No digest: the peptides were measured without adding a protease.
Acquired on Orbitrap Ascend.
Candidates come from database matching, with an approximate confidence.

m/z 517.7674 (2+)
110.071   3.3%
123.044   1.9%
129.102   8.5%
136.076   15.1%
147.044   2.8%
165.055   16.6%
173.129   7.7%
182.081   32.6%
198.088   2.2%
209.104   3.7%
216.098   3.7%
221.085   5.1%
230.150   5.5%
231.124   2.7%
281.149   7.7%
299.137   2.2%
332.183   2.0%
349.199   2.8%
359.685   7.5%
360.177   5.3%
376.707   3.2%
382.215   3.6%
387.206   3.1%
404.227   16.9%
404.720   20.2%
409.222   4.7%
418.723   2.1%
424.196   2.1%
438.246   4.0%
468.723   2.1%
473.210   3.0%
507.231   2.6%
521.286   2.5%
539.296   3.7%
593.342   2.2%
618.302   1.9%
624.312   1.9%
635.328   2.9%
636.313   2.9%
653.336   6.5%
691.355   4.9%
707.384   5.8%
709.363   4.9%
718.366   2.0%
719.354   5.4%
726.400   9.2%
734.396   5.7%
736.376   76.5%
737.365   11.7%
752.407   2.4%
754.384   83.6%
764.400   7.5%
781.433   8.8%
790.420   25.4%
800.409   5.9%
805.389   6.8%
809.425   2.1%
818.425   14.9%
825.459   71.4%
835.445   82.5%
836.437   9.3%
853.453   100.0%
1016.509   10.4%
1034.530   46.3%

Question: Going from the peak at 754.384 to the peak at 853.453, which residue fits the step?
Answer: With a residue mass of 99.068, valine (V) matches the gap of 99.069.

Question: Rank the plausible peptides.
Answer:
1. TKHATNTVY	confident

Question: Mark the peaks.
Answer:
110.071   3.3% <immonium H>
123.044   1.9% <n/a>
129.102   8.5% <n/a>
136.076   15.1% <immonium Y>
147.044   2.8% <n/a>
165.055   16.6% <n/a>
173.129   7.7% <n/a>
182.081   32.6% <y(1)>
198.088   2.2% <TN-H2O internal>
209.104   3.7% <HA internal>
216.098   3.7% <TN internal>
221.085   5.1% <n/a>
230.150   5.5% <b(2)>
231.124   2.7% <n/a>
281.149   7.7% <y(2)>
299.137   2.2% <n/a>
332.183   2.0% <n/a>
349.199   2.8% <b(3)-H2O>
359.685   7.5% <n/a>
360.177   5.3% <n/a>
376.707   3.2% <n/a>
382.215   3.6% <n/a>
387.206   3.1% <n/a>
404.227   16.9% <n/a>
404.720   20.2% <n/a>
409.222   4.7% <n/a>
418.723   2.1% <n/a>
424.196   2.1% <HATN internal>
438.246   4.0% <b(4)>
468.723   2.1% <n/a>
473.210   3.0% <n/a>
507.231   2.6% <n/a>
521.286   2.5% <b(5)-H2O>
539.296   3.7% <b(5)>
593.342   2.2% <n/a>
618.302   1.9% <n/a>
624.312   1.9% <n/a>
635.328   2.9% <b(6)-H2O>
636.313   2.9% <b(6)-NH3>
653.336   6.5% <b(6)>
691.355   4.9% <n/a>
707.384   5.8% <n/a>
709.363   4.9% <n/a>
718.366   2.0% <n/a>
719.354   5.4% <n/a>
726.400   9.2% <n/a>
734.396   5.7% <n/a>
736.376   76.5% <b(7)-H2O>
737.365   11.7% <n/a>
752.407   2.4% <n/a>
754.384   83.6% <b(7)>
764.400   7.5% <n/a>
781.433   8.8% <n/a>
790.420   25.4% <n/a>
800.409   5.9% <n/a>
805.389   6.8% <y(7)>
809.425   2.1% <n/a>
818.425   14.9% <n/a>
825.459   71.4% <a(8)>
835.445   82.5% <b(8)-H2O>
836.437   9.3% <n/a>
853.453   100.0% <b(8)>
1016.509   10.4% <n/a>
1034.530   46.3% <precursor>

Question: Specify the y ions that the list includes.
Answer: y1, y2 and y7.

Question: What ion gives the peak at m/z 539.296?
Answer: m/z 539.296 represents b(5), namely the first 5 residues (TKHAT), charge 1+.

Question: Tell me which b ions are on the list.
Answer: b2, b4, b5, b6, b7 and b8.